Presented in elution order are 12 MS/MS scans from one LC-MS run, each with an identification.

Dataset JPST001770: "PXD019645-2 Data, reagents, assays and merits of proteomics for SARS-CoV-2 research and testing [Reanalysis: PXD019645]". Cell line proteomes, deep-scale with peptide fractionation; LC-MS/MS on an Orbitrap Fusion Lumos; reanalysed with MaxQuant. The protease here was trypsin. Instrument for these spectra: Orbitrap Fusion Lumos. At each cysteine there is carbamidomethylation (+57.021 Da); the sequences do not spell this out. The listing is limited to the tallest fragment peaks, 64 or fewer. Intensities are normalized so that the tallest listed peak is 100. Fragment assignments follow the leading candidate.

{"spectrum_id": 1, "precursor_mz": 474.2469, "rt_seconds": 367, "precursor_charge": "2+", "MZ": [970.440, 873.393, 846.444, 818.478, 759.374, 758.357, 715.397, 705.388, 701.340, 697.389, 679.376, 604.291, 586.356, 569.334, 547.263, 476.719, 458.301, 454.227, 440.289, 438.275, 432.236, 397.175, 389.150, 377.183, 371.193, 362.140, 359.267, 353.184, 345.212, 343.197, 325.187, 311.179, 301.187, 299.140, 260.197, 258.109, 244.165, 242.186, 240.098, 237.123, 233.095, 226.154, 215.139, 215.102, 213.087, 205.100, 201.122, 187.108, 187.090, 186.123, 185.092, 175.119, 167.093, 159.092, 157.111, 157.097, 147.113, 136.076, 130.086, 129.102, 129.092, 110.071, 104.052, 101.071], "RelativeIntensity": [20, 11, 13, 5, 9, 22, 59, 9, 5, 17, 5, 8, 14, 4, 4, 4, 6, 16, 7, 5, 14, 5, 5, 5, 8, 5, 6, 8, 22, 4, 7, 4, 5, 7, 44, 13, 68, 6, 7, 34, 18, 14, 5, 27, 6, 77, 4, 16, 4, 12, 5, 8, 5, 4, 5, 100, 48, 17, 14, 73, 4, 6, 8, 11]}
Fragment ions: 147.113 y1 +K, 244.165 y2 +P, 345.212 y3 +T, 458.301 y4 +L, 586.356 y5 +Q, 715.397 y6 +E, 846.444 y7 +M, 233.095 b2 +TM, 362.140 b3 +E, 129.102 y1-H2O, 130.086 y1-NH3, 226.154 y2-H2O, 440.289 y4-H2O, 569.334 y5-NH3, 697.389 y6-H2O, 205.100 a2, 325.187 int. QLT-H2O, 343.197 int. QLT, 353.184 int. EQL-H2O, 371.193 int. EQL, 389.150 int. MEQ, 101.071 Imm-Q, 104.052 Imm-M
Peptide: TMEQLTPK (secure)

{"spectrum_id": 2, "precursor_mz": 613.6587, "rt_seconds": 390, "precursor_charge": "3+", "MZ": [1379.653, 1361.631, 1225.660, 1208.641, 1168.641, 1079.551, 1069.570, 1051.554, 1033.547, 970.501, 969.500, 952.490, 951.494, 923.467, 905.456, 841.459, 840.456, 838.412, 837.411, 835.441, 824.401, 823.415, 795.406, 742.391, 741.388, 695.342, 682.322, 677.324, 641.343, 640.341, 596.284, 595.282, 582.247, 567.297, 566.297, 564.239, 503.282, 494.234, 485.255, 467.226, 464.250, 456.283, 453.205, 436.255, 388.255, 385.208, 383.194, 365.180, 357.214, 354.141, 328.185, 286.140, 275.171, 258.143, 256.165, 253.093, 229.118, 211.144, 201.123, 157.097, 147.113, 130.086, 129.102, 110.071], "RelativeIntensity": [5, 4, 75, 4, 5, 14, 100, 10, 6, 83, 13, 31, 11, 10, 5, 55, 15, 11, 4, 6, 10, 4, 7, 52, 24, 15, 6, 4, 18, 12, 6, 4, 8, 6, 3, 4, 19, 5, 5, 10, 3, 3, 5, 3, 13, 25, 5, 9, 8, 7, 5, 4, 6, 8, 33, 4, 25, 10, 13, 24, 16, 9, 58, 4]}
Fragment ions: 147.113 y1 +K, 905.456 y8, 835.441 b7, 1379.653 b12, 129.102 y1-H2O, 130.086 y1-NH3, 211.144 b2-NH3, 1361.631 b12-H2O, 838.412 b15-NH3^2, 110.071 Imm-H
Peptide: KVNLNHEVSNEDVLTK (probable)

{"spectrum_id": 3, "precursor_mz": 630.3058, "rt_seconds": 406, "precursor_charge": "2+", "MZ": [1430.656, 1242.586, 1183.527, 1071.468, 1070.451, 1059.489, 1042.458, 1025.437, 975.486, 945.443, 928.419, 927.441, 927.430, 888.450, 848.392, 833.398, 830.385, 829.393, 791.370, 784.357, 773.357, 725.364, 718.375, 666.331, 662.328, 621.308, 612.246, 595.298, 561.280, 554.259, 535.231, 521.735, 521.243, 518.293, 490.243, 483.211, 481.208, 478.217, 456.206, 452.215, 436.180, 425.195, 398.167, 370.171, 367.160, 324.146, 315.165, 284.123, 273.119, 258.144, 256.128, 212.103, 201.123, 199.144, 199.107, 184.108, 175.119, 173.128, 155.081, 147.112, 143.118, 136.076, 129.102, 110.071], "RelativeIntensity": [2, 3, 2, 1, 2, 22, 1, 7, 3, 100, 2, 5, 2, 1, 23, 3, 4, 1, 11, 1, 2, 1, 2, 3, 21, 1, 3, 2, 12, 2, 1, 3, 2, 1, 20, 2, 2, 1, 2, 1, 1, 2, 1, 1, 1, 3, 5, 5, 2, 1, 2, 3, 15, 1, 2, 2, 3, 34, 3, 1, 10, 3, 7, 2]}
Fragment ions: 175.119 y1 +R, 490.243 y4 +PSM, 561.280 y5 +A, 662.328 y6 +T, 791.370 y7 +E, 848.392 y8 +G, 945.443 y9 +P, 1059.489 y10 +N, 201.123 b2 +SI, 315.165 b3 +N, 773.357 y7-H2O, 830.385 y8-H2O, 927.430 y9-H2O, 928.419 y9-NH3, 1042.458 y10-NH3, 521.243 y10-H2O^2, 521.735 y10-NH3^2, 452.215 b5-NH3, 173.128 a2, 155.081 int. PG, 184.108 int. NP-CO, 212.103 int. NP, 256.128 int. APS, 284.123 int. PGE, 398.167 int. NPGE, 456.206 int. PGETA
Peptide: SINPGETAPSMR (secure)

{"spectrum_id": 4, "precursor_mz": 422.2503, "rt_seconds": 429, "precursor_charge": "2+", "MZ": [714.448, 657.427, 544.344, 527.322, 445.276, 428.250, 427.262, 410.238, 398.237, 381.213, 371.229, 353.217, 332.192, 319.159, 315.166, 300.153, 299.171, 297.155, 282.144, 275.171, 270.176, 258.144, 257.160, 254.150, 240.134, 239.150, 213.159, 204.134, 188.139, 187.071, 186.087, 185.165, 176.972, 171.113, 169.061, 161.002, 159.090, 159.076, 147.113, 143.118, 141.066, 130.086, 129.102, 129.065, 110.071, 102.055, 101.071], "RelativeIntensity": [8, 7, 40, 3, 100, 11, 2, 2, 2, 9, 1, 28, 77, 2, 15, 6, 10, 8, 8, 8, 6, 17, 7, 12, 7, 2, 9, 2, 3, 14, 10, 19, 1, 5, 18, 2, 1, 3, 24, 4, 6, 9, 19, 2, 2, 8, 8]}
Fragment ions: 147.113 y1 +K, 275.171 y2 +Q, 332.192 y3 +G, 445.276 y4 +L, 544.344 y5 +V, 657.427 y6 +L, 714.448 y7 +G, 187.071 b2 +EG, 300.153 b3 +L, 129.102 y1-H2O, 130.086 y1-NH3, 257.160 y2-H2O, 258.144 y2-NH3, 315.166 y3-NH3, 427.262 y4-H2O, 428.250 y4-NH3, 527.322 y5-NH3, 169.061 b2-H2O, 282.144 b3-H2O, 381.213 b4-H2O, 102.055 a1, 159.076 a2, 143.118 int. GL-CO, 171.113 int. GL, 185.165 int. LV-CO, 186.087 int. GQ, 213.159 int. LV, 299.171 int. LGQ, 398.237 int. VLGQ, 101.071 Imm-Q
Peptide: EGLVLGQK (secure)

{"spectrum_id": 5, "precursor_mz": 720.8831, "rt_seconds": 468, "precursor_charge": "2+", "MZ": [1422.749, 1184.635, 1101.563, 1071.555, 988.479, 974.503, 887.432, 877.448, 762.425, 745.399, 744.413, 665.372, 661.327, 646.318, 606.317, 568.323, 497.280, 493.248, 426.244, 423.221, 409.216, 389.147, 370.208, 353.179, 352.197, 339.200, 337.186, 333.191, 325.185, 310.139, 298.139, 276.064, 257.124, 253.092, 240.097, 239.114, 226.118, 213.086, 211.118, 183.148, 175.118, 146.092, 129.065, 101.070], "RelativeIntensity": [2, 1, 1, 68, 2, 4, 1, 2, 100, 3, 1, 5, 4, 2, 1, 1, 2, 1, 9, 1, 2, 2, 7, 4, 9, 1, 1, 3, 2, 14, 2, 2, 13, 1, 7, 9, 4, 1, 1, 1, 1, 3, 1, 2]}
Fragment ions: 175.118 y1 +R, 426.244 y4 +PPG, 497.280 y5 +A, 568.323 y6 +A, 665.372 y7 +P, 333.191 y7^2, 762.425 y8 +P, 877.448 y9 +D, 974.503 y10 +P, 1071.555 y11 +P, 1184.635 y12 +L, 257.124 b2 +QQ, 370.208 b3 +L, 409.216 y4-NH3, 745.399 y8-NH3, 239.114 b2-H2O, 240.097 b2-NH3, 352.197 b3-H2O, 353.179 b3-NH3, 661.327 b6-H2O, 101.070 a1, 213.086 int. PD, 310.139 int. PPD, 337.186 int. PPAA, 339.200 int. QLP, 423.221 int. LPPD
Peptide: QQLPPDPPAAPPGR (secure)

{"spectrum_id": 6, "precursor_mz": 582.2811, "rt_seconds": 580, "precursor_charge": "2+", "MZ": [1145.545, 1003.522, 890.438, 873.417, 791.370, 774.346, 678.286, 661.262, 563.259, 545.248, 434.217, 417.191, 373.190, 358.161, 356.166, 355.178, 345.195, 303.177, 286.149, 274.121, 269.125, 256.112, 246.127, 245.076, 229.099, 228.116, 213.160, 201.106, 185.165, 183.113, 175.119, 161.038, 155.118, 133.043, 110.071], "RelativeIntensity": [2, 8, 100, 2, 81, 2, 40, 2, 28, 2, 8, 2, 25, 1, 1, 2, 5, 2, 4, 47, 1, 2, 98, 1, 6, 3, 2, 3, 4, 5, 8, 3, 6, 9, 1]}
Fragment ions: 175.119 y1 +R, 303.177 y2 +Q, 434.217 y3 +M, 563.259 y4 +E, 678.286 y5 +D, 791.370 y6 +I, 890.438 y7 +V, 1003.522 y8 +L, 274.121 b2 +CL, 373.190 b3 +V, 286.149 y2-NH3, 417.191 y3-NH3, 545.248 y4-H2O, 661.262 y5-NH3, 774.346 y6-NH3, 873.417 y7-NH3, 256.112 b2-H2O, 355.178 b3-H2O, 133.043 a1, 246.127 a2, 345.195 a3, 185.165 int. LV-CO, 213.160 int. LV, 245.076 int. DE, 358.161 int. IDE
Peptide: CLVIDEMQR (secure)

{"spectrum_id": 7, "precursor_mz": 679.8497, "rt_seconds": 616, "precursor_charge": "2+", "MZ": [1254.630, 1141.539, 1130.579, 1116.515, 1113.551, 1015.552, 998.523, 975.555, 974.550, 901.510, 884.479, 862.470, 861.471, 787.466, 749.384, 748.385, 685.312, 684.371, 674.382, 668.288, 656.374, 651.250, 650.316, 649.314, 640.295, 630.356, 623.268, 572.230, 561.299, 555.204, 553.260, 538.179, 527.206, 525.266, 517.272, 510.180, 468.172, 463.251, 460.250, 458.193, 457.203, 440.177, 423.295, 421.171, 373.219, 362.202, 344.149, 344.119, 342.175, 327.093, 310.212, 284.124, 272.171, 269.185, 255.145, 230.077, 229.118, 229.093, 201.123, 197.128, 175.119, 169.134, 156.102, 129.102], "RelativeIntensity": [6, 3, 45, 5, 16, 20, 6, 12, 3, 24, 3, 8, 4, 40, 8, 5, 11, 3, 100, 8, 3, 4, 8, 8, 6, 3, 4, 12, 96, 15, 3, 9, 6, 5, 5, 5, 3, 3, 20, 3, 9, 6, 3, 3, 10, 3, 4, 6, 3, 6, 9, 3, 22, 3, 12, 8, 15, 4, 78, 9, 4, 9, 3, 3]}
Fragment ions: 175.119 y1 +R, 272.171 y2 +P, 373.219 y3 +T, 460.250 y4 +S, 561.299 y5 +T, 674.382 y6 +I, 787.466 y7 +L, 901.510 y8 +N, 1015.552 y9 +N, 1130.579 y10 +D, 229.118 b2 +DI, 572.230 b5 +DNN, 685.312 b6 +L, 255.145 y2-NH3, 656.374 y6-H2O, 884.479 y8-NH3, 998.523 y9-NH3, 1113.551 y10-NH3, 440.177 b4-H2O, 555.204 b5-NH3, 668.288 b6-NH3, 201.123 a2, 229.093 int. NN, 230.077 int. DN, 342.175 int. NNL, 344.119 int. DNN, 457.203 int. IDNN
Peptide: DIDNNLITSTPR (secure)

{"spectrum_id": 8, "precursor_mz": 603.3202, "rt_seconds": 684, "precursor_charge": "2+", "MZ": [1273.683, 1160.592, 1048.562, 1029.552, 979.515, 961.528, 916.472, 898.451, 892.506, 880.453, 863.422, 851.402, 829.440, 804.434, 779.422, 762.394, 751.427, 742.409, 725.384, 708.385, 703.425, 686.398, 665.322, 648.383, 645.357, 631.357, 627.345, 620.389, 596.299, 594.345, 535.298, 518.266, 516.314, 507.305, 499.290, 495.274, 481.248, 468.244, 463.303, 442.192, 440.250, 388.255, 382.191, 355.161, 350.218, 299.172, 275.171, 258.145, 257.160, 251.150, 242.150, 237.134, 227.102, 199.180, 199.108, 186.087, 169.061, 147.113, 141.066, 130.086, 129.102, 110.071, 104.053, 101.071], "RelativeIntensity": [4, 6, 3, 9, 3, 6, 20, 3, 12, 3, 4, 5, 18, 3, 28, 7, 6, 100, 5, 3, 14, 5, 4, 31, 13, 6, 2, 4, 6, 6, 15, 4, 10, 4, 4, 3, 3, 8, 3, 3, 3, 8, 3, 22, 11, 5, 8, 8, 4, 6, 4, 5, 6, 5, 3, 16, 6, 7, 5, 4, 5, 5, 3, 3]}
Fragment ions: 147.113 y1 +K, 275.171 y2 +Q, 665.322 y5 +FEN, 851.402 y6 +W, 129.102 y1-H2O, 130.086 y1-NH3, 257.160 y2-H2O, 258.145 y2-NH3, 199.180 a2, 101.071 Imm-Q
Peptide: ILQWFENQK (probable)

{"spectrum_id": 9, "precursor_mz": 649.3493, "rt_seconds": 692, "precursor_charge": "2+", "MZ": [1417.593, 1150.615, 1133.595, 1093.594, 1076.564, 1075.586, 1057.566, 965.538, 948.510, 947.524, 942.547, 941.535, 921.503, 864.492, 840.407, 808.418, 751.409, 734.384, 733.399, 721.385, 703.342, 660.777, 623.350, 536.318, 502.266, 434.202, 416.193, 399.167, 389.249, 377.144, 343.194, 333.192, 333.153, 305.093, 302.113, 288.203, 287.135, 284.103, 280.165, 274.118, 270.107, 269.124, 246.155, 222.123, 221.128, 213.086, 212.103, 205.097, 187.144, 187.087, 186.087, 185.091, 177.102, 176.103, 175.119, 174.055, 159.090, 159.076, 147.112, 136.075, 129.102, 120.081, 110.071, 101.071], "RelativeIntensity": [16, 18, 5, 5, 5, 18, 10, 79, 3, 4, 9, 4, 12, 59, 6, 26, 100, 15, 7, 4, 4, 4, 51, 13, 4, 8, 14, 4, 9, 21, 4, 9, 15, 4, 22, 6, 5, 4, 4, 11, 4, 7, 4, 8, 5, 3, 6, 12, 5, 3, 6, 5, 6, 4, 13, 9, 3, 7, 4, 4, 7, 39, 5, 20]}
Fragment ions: 175.119 y1 +R, 288.203 y2 +L, 389.249 y3 +T, 536.318 y4 +F, 623.350 y5 +S, 751.409 y6 +Q, 864.492 y7 +I, 965.538 y8 +T, 1093.594 y9 +Q, 1150.615 y10 +G, 205.097 b2 +FG, 333.153 b3 +Q, 434.202 b4 +T, 733.399 y6-H2O, 734.384 y6-NH3, 947.524 y8-H2O, 948.510 y8-NH3, 1075.586 y9-H2O, 1076.564 y9-NH3, 1133.595 y10-NH3, 187.087 b2-H2O, 416.193 b4-H2O, 177.102 a2, 186.087 int. GQ, 269.124 int. GQT-H2O, 287.135 int. GQT, 343.194 int. QTI, 101.071 Imm-Q, 120.081 Imm-F
Peptide: FGQTIQSFTLR (secure)

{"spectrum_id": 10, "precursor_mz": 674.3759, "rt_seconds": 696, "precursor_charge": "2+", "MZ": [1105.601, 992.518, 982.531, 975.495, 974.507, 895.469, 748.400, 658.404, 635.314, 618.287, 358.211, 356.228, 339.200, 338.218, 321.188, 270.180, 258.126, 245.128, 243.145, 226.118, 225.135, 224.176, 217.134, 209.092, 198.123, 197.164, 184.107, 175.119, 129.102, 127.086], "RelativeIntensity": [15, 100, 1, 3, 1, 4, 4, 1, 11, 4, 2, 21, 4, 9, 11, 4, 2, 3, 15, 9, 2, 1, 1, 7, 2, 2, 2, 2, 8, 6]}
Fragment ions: 175.119 y1 +R, 635.314 y5, 748.400 y6 +L, 895.469 y7 +F, 992.518 y8 +P, 1105.601 y9 +L, 243.145 b2 +NK, 356.228 b3 +L, 618.287 y5-NH3, 974.507 y8-H2O, 975.495 y8-NH3, 225.135 b2-H2O, 226.118 b2-NH3, 338.218 b3-H2O, 339.200 b3-NH3, 217.134 int. PF-CO, 245.128 int. PF, 358.211 int. LPF
Peptide: NKLPFLPSEFR (secure)

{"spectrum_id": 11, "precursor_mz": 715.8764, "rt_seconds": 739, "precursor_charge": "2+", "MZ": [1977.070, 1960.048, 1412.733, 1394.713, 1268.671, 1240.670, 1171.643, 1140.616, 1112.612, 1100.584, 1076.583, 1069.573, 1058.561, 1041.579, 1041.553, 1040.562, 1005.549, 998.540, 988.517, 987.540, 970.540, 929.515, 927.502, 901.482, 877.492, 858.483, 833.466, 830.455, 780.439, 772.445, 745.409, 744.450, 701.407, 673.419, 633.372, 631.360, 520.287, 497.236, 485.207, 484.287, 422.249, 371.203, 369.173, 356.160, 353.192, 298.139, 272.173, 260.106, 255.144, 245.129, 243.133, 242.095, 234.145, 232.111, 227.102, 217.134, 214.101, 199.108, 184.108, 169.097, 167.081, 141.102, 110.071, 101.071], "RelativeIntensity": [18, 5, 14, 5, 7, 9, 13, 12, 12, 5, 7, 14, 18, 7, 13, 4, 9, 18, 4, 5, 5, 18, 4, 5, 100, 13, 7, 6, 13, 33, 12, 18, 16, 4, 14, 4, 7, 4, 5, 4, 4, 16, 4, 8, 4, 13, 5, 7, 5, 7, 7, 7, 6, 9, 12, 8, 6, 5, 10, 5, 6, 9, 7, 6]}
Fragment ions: 234.145 y2 +SK, 371.203 y3 +H, 484.287 y4 +L, 631.360 y5 +F, 858.483 y7 +LN, 929.515 y8 +A, 1058.561 y9 +E, 1171.643 y10 +L, 260.106 b2 +QM, 353.192 y3-H2O, 242.095 b2-H2O, 356.160 b3-NH3, 485.207 b4-NH3, 101.071 a1, 232.111 a2, 110.071 Imm-H
Peptide: QMLEALNFLHSK (secure)

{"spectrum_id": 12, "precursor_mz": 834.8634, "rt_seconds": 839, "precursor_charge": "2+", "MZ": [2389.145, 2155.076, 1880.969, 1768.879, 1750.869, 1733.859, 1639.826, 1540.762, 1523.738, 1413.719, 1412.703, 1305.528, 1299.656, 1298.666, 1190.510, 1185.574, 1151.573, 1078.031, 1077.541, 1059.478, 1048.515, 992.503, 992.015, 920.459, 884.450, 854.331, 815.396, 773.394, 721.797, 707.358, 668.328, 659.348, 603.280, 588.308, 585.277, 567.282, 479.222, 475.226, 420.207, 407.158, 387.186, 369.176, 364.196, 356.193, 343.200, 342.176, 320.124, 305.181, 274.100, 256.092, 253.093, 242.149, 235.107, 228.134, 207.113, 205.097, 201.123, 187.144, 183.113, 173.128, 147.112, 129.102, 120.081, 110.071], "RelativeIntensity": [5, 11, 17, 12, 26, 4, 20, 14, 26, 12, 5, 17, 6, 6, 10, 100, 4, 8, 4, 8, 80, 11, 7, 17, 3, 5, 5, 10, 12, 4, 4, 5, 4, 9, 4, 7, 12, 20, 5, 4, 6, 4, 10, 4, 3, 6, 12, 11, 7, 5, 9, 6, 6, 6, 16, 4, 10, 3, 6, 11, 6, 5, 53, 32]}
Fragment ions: 147.112 y1 +K, 305.181 y3 +GT, 420.207 y4 +D, 567.282 y5 +F, 668.328 y6 +T, 815.396 y7 +F, 1059.478 y9 +ED, 1190.510 y10 +M, 1305.528 y11 +D, 721.797 y12^2 +H, 364.196 b3 +[+42.0106]-ALH, 479.222 b4 +D, 854.331 b7 +MED, 129.102 y1-H2O, 320.124 int. FDG, 110.071 Imm-H, 120.081 Imm-F
Peptide: [+42.0106]-ALHDMEDFTFDGTK (secure)